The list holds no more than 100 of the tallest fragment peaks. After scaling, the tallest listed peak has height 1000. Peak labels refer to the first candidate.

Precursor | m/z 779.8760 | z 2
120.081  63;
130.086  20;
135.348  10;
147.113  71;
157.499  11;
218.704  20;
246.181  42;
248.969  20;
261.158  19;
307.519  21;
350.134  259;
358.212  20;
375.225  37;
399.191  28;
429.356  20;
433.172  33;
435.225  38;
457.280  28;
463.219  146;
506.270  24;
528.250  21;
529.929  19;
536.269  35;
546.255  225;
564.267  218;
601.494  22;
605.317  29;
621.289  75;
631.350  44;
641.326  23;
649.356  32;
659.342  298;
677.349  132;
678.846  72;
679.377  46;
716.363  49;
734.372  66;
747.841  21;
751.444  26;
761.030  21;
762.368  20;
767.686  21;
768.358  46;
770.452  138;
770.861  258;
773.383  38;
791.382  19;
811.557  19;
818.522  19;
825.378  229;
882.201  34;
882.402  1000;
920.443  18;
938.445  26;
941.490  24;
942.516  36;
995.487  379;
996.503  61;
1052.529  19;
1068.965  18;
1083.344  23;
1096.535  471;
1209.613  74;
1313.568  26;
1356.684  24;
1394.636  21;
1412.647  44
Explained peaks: y1+ = 147.113, y2+ = 246.181, y3+ = 375.225, y4+ = 506.270, y5+ = 621.289, y6+ = 768.358, y7+ = 825.378, y8+ = 882.402, y9+ = 995.487, y10+ = 1096.535, y11+ = 1209.613, y11++ = 605.317, y12+ = 1356.684, y12++ = 678.846, b3+ = 350.134, b4+ = 463.219, b5+ = 564.267, b6+ = 677.349, b7+ = 734.372, b8+ = 791.382, b12+ = 1313.568, b13+ = 1412.647, y1-NH3+ = 130.086, b5-H2O+ = 546.255, b6-H2O+ = 659.342, b7-H2O+ = 716.363, b8-H2O+ = 773.383, b9-H2O+ = 920.443, b13-H2O+ = 1394.636, a4+ = 435.225, a5+ = 536.269, a6+ = 649.356, precursor-H2O++ = 770.861, int FL = 261.158, imm F = 120.081
Putative peptide: SDFLTIGGFDMEVK (0.99)
PTMs: none | Formula: C70H107N15O23S | Precursor error: -0.7 ppm | Matched intensity: 83% | Bond coverage: 12 of 13

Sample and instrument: Experimental condition: run type: standard. Fragment ions were generated by HCD. Sample: chemically synthesised peptides.